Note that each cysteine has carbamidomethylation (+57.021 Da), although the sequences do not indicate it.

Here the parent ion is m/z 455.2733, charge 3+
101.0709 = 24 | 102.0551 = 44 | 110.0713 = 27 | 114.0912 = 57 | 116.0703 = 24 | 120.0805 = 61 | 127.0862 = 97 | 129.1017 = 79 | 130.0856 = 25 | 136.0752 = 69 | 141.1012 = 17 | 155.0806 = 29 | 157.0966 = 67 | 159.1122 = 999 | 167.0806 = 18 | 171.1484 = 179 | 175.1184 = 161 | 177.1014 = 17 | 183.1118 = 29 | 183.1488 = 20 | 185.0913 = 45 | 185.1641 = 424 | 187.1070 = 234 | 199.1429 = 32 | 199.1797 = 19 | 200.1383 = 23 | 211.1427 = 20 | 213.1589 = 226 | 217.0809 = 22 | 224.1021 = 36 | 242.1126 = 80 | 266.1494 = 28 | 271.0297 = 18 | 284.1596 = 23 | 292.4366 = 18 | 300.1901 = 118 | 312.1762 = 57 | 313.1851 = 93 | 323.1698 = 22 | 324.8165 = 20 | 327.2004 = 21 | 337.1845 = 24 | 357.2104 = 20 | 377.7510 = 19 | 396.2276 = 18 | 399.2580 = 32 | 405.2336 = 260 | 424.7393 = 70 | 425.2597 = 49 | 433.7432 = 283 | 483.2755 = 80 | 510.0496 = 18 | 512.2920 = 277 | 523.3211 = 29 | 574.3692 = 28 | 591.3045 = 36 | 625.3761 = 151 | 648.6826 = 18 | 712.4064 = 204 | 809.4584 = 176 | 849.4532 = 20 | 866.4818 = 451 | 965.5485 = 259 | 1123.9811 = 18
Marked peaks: 175.1184 y1 +R; 312.1762 y2 +H; 425.2597 y3 +L; 512.2920 y4 +S; 625.3761 y5 +L; 712.4064 y6 +S; 809.4584 y7 +P; 405.2336 y7++; 866.4818 y8 +G; 433.7432 y8++; 965.5485 y9 +V; 483.2755 y9++; 187.1070 b2 +SV; 300.1901 b3 +I; 399.2580 b4 +V; 396.2276 y7-H2O++; 849.4532 y8-NH3; 424.7393 y8-H2O++; 159.1122 a2; 127.0862 int GP-CO; 129.1017 int VG-CO; 155.0806 int GP; 157.0966 int VG; 167.0806 int PS-H2O; 171.1484 int VV-CO; 185.0913 int PS; 185.1641 int VI-CO; 199.1429 int VV; 213.1589 int VI; 224.1021 int GPS-H2O; 242.1126 int GPS; 110.0713 immonium H
Peptide call: SVIVVGPSLSLHR
Confidence: very high, 99%
Molecular formula: C61H106N18O17
Theoretical neutral mass: 1362.7983 Da
Precursor mass error: -0.2 ppm
Intensity explained: 85%
Observed mass: 1362.798 Da

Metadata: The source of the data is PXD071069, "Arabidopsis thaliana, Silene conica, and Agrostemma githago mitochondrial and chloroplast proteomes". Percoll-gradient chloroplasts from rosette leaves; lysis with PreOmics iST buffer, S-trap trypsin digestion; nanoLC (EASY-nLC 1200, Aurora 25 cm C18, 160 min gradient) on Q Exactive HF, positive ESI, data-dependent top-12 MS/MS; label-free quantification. The sample: organism: Arabidopsis thaliana; strain: Col-0; material: purified chloroplasts from rosette leaves; time: about 9 weeks after sowing; medium: potting mix, short day (10 h light); extract: PreOmics iST lysis, S-trap tryptic digest. Proteins were subjected to digestion with trypsin. Instrument: Q Exactive HF; fragmentation: HCD.